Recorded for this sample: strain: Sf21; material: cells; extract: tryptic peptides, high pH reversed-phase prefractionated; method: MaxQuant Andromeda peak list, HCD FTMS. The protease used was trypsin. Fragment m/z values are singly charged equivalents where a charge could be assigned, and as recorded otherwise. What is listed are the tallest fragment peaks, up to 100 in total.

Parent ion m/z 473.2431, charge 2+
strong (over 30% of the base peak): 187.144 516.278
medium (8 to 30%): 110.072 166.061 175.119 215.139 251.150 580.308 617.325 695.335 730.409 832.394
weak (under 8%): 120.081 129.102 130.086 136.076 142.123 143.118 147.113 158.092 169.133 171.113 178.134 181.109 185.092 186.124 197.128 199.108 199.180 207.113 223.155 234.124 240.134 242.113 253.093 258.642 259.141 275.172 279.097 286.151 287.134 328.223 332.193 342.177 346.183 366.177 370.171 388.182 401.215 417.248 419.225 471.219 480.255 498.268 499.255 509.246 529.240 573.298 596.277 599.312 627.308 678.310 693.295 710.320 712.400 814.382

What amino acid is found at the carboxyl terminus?
Arginine, symbol R.

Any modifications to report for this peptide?
Nope.

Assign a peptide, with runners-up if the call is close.
IHDYIER
How sure: firm

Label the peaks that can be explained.
mz,ion
110.072,imm. H
136.076,imm. Y
158.092,y1-NH3
175.119,y1
223.155,a2
251.150,b2
286.151,y2-H2O
287.134,y2-NH3
366.177,b3
417.248,y3
529.240,b4
580.308,y4
678.310,y5-NH3
695.335,y5
814.382,y6-H2O
832.394,y6